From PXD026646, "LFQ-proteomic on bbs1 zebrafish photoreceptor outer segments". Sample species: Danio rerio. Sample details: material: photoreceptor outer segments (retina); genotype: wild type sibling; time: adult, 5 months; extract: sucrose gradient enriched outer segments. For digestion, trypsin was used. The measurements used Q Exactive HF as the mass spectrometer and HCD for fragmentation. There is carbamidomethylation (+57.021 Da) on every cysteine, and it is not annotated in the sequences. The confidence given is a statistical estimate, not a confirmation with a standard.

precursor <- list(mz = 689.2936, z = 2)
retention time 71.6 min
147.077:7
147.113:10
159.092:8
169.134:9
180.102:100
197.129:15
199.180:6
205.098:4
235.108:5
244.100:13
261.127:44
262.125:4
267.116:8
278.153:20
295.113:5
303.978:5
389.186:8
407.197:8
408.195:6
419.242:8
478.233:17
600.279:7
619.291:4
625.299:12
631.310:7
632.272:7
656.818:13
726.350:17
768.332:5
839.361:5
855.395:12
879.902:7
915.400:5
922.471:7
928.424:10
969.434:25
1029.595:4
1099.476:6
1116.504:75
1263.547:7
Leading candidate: FGEEFSM[Oxidation]DPFR
Match probability: 90%
PTMs: oxidation on M7
Formula: C62H84N14O20S
Calculated monoisotopic mass: 1376.5707 Da
Precursor mass error: +1.4 ppm
Share of listed intensity explained: 4%
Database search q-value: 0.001
Neutral mass: 1376.573 Da
Ions assigned:
419.242: y3
768.332: y6
915.400: y7
205.098: b2
Probably co-isolated: IM[Oxidation]FNETFAEMK, charge 2, m/z 688.82; its peaks: y1 147.113, b2 261.127, y2 278.153, y3 407.197, b3 408.195, y4 478.233, y5 625.299, y6 726.350, y7 855.395, y8 969.434, b9 1099.476, y9 1116.504, y10 1263.547